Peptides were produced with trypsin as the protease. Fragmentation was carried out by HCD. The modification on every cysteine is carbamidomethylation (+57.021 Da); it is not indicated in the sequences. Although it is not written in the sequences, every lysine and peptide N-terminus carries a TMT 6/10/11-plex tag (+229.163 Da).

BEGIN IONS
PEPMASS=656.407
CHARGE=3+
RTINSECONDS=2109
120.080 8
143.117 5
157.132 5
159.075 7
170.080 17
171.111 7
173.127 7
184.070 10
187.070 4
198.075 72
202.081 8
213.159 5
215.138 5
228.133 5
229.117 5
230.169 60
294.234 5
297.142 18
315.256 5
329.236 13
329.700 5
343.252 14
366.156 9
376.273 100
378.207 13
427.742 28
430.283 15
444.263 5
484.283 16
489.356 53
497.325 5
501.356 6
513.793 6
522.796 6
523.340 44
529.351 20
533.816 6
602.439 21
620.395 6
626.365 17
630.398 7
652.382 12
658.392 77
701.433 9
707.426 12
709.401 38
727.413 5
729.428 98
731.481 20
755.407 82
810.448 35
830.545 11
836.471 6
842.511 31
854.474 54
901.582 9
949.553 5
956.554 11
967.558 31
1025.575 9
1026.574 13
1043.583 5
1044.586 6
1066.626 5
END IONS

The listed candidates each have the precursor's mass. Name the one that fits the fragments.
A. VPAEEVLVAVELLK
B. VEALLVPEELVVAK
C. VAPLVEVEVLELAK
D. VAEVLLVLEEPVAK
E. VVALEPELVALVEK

Candidate A, VPAEEVLVAVELLK. Tally of matched b and y ions: 13 for A, 2 for B, 5 for C, 2 for D and 3 for E.

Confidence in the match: 99%
Annotated peaks: 376.273 y1; 489.356 y2; 602.439 y3; 731.481 y4; 830.545 y5; 901.582 y6; 329.236 b1; 497.325 b3; 626.365 b4; 755.407 b5; 854.474 b6; 967.558 b7; 1066.626 b8; 836.471 b6-H2O; 949.553 b7-H2O; 727.413 a5; 230.169 tag ion
Likely also present: LSVEALNSLTGEFK (3+), giving 430.283 b2; 523.340 y2; 529.351 b3; 652.382 y3; 658.392 b4; 709.401 y4; 729.428 b5; 810.448 y5; 842.511 b6; 956.554 b7; 1043.583 b8